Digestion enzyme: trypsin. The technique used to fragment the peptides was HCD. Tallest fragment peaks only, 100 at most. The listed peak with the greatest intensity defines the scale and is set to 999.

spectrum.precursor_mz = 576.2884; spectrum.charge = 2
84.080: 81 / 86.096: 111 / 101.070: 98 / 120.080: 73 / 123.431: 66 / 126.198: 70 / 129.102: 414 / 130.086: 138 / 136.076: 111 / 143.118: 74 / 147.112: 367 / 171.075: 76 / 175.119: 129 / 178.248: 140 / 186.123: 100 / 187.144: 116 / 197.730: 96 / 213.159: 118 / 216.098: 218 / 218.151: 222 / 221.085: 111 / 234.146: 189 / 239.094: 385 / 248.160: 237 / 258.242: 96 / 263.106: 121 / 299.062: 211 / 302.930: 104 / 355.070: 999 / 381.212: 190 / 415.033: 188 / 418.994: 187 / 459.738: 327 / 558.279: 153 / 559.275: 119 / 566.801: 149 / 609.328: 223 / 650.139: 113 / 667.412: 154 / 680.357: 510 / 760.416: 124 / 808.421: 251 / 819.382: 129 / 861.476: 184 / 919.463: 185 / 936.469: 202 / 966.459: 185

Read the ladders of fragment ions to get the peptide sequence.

The precursor ion at m/z 576.2884 carries charge 2+, so its neutral mass is 1150.562 Da.

y ladder as read from the C-terminus, with water plus a proton (19.018) as the base:
y1 147.112: +128.094 = K
y2 218.151: +71.039 = A
y3 381.212: +163.061 = Y
y5 609.328: +228.116 = a gap that fits D + L/I, or E + V (order open)
y6 680.357: +71.029 = A
y7 808.421: +128.064 = Q
y8 936.469: +128.048 = Q
From the final y ion to the whole peptide (MH+): 215.10 = a gap that fits N + T, or Q + S (order open)

Putting the steps together: [215.10]QQA[228.116]YAK. This is not a full sequence.

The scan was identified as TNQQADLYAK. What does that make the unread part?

215.10 Da is TN, whose residues add up to 215.091.
228.116 Da is DL, whose residues add up to 228.111.
Whole peptide: calculated 1150.562 Da, measured 1150.562.

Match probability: 99%
Ion assignments:
680.357: y6
129.102: y1-H2O
147.112: y1
459.738: y8-H2O++
808.421: y7
609.328: y5
218.151: y2
216.098: b2
936.469: y8
381.212: y3
919.463: y8-NH3
130.086: y1-NH3
136.076: Y immonium
86.096: L/I immonium
101.070: Q immonium
84.080: K-NH3 immonium